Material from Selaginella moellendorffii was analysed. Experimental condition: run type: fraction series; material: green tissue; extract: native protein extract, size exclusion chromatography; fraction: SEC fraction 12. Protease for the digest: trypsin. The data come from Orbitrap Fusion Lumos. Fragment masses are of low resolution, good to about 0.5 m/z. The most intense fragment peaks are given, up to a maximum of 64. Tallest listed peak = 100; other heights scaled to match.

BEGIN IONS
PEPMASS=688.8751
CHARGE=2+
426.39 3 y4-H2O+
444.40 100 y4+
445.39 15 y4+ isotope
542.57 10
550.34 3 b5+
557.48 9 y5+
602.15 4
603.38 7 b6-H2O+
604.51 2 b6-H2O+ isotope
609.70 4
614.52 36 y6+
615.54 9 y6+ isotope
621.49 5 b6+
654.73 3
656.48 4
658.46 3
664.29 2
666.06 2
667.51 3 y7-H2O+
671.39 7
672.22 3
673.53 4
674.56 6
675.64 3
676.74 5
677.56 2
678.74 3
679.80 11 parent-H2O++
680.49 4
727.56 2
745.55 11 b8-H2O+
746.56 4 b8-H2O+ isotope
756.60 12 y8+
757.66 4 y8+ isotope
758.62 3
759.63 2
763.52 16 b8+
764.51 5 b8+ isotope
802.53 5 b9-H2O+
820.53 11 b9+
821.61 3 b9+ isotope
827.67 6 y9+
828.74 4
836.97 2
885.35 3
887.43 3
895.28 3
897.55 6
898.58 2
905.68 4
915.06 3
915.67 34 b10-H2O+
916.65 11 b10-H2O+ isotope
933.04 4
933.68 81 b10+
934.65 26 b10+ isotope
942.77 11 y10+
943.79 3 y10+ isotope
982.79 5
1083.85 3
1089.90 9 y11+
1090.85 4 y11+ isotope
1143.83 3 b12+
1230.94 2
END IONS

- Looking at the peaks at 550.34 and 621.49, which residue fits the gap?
  It works out to 71.15, which fits alanine (A) (residue mass 71.04).

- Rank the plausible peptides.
  SSIFDAAAGIPLSK [99%]